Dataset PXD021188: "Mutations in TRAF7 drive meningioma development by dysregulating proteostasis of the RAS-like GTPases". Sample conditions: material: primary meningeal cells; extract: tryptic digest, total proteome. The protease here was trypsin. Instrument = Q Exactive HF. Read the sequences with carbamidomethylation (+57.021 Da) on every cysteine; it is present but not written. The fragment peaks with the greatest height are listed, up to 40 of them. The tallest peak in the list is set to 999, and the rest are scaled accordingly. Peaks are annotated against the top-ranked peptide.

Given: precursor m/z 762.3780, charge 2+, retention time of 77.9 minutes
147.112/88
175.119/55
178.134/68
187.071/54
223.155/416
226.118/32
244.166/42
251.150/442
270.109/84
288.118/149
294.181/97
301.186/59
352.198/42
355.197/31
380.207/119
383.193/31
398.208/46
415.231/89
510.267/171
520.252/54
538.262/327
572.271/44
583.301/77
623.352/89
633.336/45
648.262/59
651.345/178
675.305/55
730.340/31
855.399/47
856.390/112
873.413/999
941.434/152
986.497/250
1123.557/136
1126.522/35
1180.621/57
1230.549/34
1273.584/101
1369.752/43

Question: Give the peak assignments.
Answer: 873.413 [y8], 251.150 [internal IH], 223.155 [internal IH-CO], 538.262 [b5], 986.497 [y9], 651.345 [b6], 510.267 [a5], 288.118 [b3], 1123.557 [y10], 856.390 [y8-NH3], 623.352 [a6], 415.231 [y4], 147.112 [y1], 270.109 [b3-H2O], 301.186 [y3], 520.252 [b5-H2O], 187.071 [b2], 855.399 [y8-H2O], 633.336 [b6-H2O], 352.198 [internal TIH], 244.166 [y2], 383.193 [b4-H2O]

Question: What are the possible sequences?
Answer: GETIHIPTMENGPK
How sure: very strong, 99%